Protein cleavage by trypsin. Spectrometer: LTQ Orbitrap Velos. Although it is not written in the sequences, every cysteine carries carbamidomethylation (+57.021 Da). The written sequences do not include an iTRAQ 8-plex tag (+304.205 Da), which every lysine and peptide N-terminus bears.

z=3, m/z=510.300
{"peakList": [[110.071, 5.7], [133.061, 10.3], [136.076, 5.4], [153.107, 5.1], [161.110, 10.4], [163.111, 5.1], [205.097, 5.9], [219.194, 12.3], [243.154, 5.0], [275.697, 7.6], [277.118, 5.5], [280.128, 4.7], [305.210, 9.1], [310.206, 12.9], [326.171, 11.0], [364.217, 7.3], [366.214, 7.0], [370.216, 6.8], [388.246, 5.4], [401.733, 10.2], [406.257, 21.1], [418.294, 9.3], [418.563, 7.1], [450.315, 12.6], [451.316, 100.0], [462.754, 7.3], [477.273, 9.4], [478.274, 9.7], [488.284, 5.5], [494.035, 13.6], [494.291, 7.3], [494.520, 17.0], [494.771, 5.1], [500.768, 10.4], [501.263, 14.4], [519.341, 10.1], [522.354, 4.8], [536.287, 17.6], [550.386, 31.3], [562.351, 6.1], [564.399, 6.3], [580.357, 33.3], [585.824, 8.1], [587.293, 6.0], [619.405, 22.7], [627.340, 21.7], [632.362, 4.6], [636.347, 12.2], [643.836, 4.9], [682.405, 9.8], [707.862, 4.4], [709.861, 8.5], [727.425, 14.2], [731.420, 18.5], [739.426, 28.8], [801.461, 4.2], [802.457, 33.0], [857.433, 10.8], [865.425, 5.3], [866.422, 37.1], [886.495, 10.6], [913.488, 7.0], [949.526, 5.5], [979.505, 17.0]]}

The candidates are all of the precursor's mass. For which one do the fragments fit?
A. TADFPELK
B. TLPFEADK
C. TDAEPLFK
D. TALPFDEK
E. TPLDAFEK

Which one? E, TPLDAFEK. Per candidate, the matched b and y ions number 3 for A, 4 for B, 2 for C, 4 for D and 9 for E.

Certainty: 99%
Peaks accounted for: 451.316 y_1 +K; 580.357 y_2 +E; 727.425 y_3 +F; 364.217 y_3(2+); 913.488 y_5 +DA; 406.257 b_1 +T; 731.420 b_4 +PLD; 802.457 b_5 +A; 949.526 b_6 +F; 562.351 y_2-H2O; 326.171 internal-PLD; 305.210 intact tag